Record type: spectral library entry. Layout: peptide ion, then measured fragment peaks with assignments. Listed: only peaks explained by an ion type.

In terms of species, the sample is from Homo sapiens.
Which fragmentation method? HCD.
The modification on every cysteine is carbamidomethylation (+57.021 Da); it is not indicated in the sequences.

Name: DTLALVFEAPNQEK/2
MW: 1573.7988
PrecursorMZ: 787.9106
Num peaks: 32
185.129 9 internal LA
187.144 3 internal TL-CO
189.087 3 a2
199.071 9 b2-H2O
212.103 6 internal PN
215.139 12 internal TL
217.081 12 b2
298.213 4 internal LAL
312.155 48 b3-H2O
330.166 39 b3
383.192 11 b4-H2O
387.186 3 y3-NH3
401.203 76 b4
404.214 5 y3
469.202 11 internal PNQE
486.292 9 a5
496.277 14 b5-H2O
514.286 35 b5
518.261 4 y4
595.346 4 b6-H2O
598.288 5 y5-NH3
613.355 13 b6
615.310 91 y5
669.316 3 y6-NH3
686.346 54 y6
760.424 3 b7
797.378 5 y7-H2O
815.389 33 y7
962.456 100 y8
1044.493 4 y9-NH3
1061.525 66 y9
1174.613 33 y10
Confidence: confident

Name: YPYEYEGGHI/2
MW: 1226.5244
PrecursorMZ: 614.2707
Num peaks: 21
110.072 43 Imm-H
132.103 3 y1
136.076 100 Imm-Y
233.128 73 a2
261.123 39 b2
265.119 4 internal YE-CO
269.160 28 y2
293.115 4 internal YE
326.183 6 y3
381.150 3 internal EGGH
383.203 17 y4
390.164 17 internal PYE
424.188 5 b3
512.246 12 y5
532.737 56 y9(2+)
553.232 8 b4
675.310 40 y6
786.341 13 y7-H2O
804.353 39 y7
967.417 47 y8
1064.456 13 y9
Confidence: confident

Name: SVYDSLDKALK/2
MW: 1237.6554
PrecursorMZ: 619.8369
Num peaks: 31
129.103 17 y1-H2O
130.087 5 y1-NH3
136.076 44 Imm-Y
147.112 14 y1
159.113 100 a2
173.128 2 internal SL-CO
187.108 27 b2
201.123 2 internal SL
244.128 2 internal DK
251.102 2 internal YD-CO
260.196 6 y2
279.097 8 internal YD
315.166 1 internal DKA
331.234 5 y3
348.120 1 internal YDS-H2O
350.172 2 b3
366.128 2 internal YDS
387.743 1 y7(2+)
428.251 2 internal LDKA
459.327 7 y4
517.778 2 y9-H2O(2+)
526.784 27 y9(2+)
574.353 5 y5
576.319 2 y10(2+)
687.438 5 y6
774.470 21 y7
889.497 24 y8
979.478 2 b9
1034.552 2 y9-H2O
1052.560 54 y9
1092.559 2 b10
Confidence: confident

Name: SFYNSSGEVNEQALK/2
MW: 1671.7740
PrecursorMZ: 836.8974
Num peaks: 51
120.081 13 Imm-F
129.103 7 y1-H2O
130.087 6 y1-NH3
136.076 97 Imm-Y
147.113 19 y1
202.083 13 internal NS
207.114 100 a2
235.109 65 b2
244.094 4 internal NE
250.119 9 internal YN-CO
260.198 15 y2
278.114 42 internal YN
283.144 4 internal FY-CO
311.138 3 internal FY
331.235 23 y3
347.136 6 internal YNS-H2O
365.146 12 internal YNS
372.153 4 internal NEQ
380.160 5 b3-H2O
398.173 21 b3
425.180 6 internal FYN
441.281 3 y4-H2O
442.268 5 y4-NH3
443.189 5 internal NEQA
459.294 21 y4
512.220 8 b4
570.326 2 y5-H2O
581.231 2 b5-H2O
588.341 13 y5
599.249 12 b5
629.309 4 y12-H2O(2+)
629.808 5 y12-H2O(2+)+i
685.352 4 y6-NH3
702.383 48 y6
710.840 5 y13-H2O(2+)
711.330 9 y13-NH3(2+)
719.844 5 y13(2+)
801.449 44 y7
930.492 19 y8
954.390 2 b9-NH3
970.480 5 y9-NH3
987.513 85 y9
1057.528 7 y10-NH3
1074.546 79 y10
1143.566 7 y11-H2O
1144.547 5 y11-NH3
1161.578 87 y11
1258.602 21 y12-NH3
1275.625 61 y12
1421.665 12 y13-NH3
1438.684 21 y13
Confidence: confident

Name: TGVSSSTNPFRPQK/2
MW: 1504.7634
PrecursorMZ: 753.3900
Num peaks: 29
120.081 45 Imm-F
129.102 63 y1-H2O
130.087 7 y1-NH3
147.112 29 y1
159.076 22 b2
226.119 15 internal GVS-H2O
244.129 5 internal GVS
258.145 30 b3
327.166 12 b4-H2O
345.178 10 b4
372.224 60 y3
528.321 9 y4
581.303 6 y10(2+)
615.820 5 y11-H2O(2+)
624.819 26 y11(2+)
625.324 27 y11(2+)+i
674.353 15 y12(2+)
702.868 17 y13(2+)
744.392 29 precursor-H2O(2+)
744.883 38 precursor-NH3(2+)
772.444 100 y6
869.461 8 y7-NH3
886.489 47 y7
987.532 49 y8
1074.574 40 y9
1134.547 50 b11
1161.598 42 y10
1230.620 5 y11-H2O
1248.631 75 y11
Confidence: confident